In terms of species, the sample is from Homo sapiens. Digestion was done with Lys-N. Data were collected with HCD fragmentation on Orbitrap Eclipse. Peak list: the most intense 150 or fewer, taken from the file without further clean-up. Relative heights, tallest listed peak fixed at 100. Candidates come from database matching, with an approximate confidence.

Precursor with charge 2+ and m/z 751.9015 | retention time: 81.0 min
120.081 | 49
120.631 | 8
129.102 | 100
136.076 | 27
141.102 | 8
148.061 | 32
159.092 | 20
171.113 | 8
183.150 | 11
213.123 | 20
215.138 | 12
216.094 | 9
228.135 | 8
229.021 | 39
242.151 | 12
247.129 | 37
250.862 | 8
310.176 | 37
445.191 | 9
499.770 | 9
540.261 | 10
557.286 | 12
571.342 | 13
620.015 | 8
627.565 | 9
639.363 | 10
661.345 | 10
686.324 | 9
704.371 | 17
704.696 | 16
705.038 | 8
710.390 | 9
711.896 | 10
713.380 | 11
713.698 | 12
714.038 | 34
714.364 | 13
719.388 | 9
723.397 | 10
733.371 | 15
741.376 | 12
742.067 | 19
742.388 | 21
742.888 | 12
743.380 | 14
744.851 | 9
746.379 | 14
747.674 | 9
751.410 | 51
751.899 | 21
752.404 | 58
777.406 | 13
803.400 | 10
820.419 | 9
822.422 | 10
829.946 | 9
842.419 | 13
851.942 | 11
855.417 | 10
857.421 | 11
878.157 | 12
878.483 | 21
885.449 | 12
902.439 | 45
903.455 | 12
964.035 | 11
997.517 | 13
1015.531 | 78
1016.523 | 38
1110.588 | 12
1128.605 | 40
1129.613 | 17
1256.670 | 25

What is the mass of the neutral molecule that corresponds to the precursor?
1501.788 Da, obtained as 2 × (m/z − 1.00728).

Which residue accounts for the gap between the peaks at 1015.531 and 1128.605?
Peak-to-peak difference 113.074; matches leucine or isoleucine (L/I), residue mass 113.084.

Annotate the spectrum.
148.061 y1
213.123 b2-NH3
247.129 y2
445.191 int. LSED
571.342 b5
743.380 prec-NH3^2
751.899 prec^2
902.439 b8
997.517 b9-H2O
1015.531 b9
1110.588 b10-H2O
1128.605 b10
1129.613 b10 13C
1256.670 b11

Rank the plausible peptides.
KTEVLSEDLLQVE
Probability: 99%
Also possible: -

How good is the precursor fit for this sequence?
m/z calculated: 751.9011. Resulting error: +0.6 ppm.

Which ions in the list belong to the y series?
y1 and y2.

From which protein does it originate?
Rho GTPase-activating protein 44 (ARHGAP44, Q17R89), residues 21 to 33.